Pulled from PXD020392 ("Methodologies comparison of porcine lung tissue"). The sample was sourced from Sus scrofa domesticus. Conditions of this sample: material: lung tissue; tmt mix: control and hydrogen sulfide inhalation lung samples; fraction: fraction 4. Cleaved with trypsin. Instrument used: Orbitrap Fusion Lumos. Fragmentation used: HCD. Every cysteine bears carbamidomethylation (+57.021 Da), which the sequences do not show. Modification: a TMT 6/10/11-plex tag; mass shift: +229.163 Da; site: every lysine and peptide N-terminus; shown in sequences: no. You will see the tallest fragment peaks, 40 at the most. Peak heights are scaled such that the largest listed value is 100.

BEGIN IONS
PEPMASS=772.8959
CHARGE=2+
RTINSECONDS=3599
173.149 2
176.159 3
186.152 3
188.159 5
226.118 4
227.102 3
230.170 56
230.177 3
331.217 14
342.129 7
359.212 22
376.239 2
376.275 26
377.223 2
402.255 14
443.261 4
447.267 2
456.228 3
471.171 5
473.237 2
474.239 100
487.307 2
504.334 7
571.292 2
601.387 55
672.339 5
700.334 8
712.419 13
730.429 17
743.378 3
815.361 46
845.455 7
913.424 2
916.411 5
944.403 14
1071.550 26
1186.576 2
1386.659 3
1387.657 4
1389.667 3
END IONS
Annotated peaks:
m/z 376.275: y1 +K
m/z 504.334: y2 +Q
m/z 601.387: y3 +P
m/z 730.429: y4 +E
m/z 845.455: y5 +D
m/z 1071.550: y7 +PE
m/z 1186.576: y8 +D
m/z 359.212: b1 +E
m/z 474.239: b2 +D
m/z 571.292: b3 +P
m/z 700.334: b4 +E
m/z 815.361: b5 +D
m/z 944.403: b6 +E
m/z 487.307: y2-NH3
m/z 712.419: y4-H2O
m/z 456.228: b2-H2O
m/z 331.217: a1
m/z 672.339: a4
m/z 916.411: a6
m/z 226.118: internal PQ
m/z 227.102: internal PE
m/z 342.129: internal DPE
m/z 471.171: internal PEDE
m/z 230.170: tag ion
Proposed peptide: EDPEDEPQK, 99%
Formula: C60[13C]8H107N13[15N]2O25 | Calculated monoisotopic mass: 1543.7772 Da | Bonds covered: 8 of 8 | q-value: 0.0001 | Order not fixed by the main ion series: none